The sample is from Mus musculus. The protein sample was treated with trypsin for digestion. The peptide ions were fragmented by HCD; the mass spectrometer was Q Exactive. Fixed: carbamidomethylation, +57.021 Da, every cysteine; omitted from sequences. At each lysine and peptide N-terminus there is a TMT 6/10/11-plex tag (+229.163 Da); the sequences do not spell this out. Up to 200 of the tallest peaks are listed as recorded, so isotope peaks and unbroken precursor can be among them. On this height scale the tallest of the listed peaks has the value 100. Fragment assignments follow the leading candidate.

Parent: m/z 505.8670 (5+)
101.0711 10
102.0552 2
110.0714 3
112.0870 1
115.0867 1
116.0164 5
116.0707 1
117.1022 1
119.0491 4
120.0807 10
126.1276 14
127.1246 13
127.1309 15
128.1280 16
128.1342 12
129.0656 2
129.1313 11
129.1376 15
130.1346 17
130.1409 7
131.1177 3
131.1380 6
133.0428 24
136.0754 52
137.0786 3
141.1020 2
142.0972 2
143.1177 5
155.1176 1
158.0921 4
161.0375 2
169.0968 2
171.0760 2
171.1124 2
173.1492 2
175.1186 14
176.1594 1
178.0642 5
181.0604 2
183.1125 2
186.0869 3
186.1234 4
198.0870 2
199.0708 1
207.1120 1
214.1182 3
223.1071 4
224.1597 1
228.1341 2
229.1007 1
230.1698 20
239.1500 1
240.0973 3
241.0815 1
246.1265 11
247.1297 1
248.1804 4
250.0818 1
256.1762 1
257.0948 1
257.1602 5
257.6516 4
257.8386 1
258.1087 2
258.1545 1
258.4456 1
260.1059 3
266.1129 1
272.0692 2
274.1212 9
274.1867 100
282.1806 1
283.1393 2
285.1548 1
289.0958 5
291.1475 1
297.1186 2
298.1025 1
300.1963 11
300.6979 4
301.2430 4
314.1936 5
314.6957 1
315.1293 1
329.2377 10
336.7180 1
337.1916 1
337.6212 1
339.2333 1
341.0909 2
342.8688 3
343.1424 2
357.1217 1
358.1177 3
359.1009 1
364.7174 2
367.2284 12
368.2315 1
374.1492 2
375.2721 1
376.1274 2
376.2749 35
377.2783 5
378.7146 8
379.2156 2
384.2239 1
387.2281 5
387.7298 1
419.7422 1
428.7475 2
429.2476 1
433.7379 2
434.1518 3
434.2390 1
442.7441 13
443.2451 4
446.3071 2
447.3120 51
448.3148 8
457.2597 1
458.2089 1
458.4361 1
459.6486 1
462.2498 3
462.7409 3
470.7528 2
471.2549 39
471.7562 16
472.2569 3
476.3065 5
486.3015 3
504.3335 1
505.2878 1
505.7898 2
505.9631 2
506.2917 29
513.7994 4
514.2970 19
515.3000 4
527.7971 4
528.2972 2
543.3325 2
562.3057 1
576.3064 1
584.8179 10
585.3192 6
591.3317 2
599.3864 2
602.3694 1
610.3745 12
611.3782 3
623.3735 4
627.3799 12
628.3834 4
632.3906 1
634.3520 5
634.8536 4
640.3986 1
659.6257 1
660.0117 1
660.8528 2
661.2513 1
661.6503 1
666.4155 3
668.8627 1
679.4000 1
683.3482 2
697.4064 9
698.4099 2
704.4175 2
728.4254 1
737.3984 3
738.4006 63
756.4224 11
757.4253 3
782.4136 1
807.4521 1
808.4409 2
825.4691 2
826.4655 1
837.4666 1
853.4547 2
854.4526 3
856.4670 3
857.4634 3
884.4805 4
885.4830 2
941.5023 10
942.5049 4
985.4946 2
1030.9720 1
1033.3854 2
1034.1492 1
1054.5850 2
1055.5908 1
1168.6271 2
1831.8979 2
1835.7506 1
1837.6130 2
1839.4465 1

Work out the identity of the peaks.
376.27 is y1 +K; 447.31 is y2 +A; 224.16 is y2 2+; 610.37 is y3 +Y; 697.41 is y4 +S; 825.47 is y5 +Q; 985.49 is y6 +C; 367.23 is b1 +H; 514.30 is b2 +F; 257.65 is b2 2+; 627.38 is b3 +I; 314.19 is b3 2+; 756.42 is b4 +E; 378.71 is b4 2+; 884.48 is b5 +Q; 442.74 is b5 2+; 941.50 is b6 +G; 471.25 is b6 2+; 1054.59 is b7 +I; 527.80 is b7 2+; 1168.63 is b8 +N; 584.82 is b8 2+; 634.35 is b9 2+ +V; 679.40 is y4-H2O; 807.45 is y5-H2O; 808.44 is y5-NH3; 433.74 is b5-H2O 2+; 462.25 is b6-H2O 2+; 462.74 is b6-NH3 2+; 576.31 is b8-NH3 2+; 339.23 is a1; 486.30 is a2; 599.39 is a3; 728.43 is a4; 143.12 is internal-GI-CO; 158.09 is internal-QG-CO; 171.11 is internal-GI; 186.09 is internal-QG; 186.12 is internal-NV-CO; 214.12 is internal-NV; 228.13 is internal-IN; 240.10 is internal-EQ-H2O; 246.13 is internal-CL-CO; 258.11 is internal-EQ; 260.11 is internal-VC; 274.12 is internal-CL; 285.15 is internal-GIN; 289.10 is internal-CQ; 297.12 is internal-EQG-H2O; 315.13 is internal-EQG; 358.12 is internal-CQS-H2O; 374.15 is internal-NVC; 376.13 is internal-CQS; 384.22 is internal-GINV; 434.15 is internal-CLC; 101.07 is imm Q; 102.06 is imm E; 110.07 is imm H; 120.08 is imm F; 133.04 is imm C(cam); 136.08 is imm Y; 230.17 is tag ion; 126.13 is reporter; 127.12 is reporter; 127.13 is reporter; 128.13 is reporter; 128.13 is reporter; 129.13 is reporter; 129.14 is reporter; 130.13 is reporter; 130.14 is reporter; 131.14 is reporter; 137.08 is imm Y isotope; 247.13 is internal-CL-CO isotope; 258.15 is b2 2+ isotope; 314.70 is b3 2+ isotope; 368.23 is b1 isotope; 377.28 is y1 isotope; 379.22 is b4 2+ isotope; 434.24 is b5-H2O 2+ isotope; 443.25 is b5 2+ isotope; 448.31 is y2 isotope; 471.76 is b6 2+ isotope; 472.26 is b6 2+ 2nd isotope; 515.30 is b2 isotope; 528.30 is b7 2+ isotope; 585.32 is b8 2+ isotope; 611.38 is y3 isotope; 628.38 is b3 isotope; 634.85 is b9 2+ isotope; 698.41 is y4 isotope; 757.43 is b4 isotope; 826.47 is y5 isotope; 885.48 is b5 isotope; 942.50 is b6 isotope; 1055.59 is b7 isotope

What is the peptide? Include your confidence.
HFIEQGINVCLCQSYAK [0.99]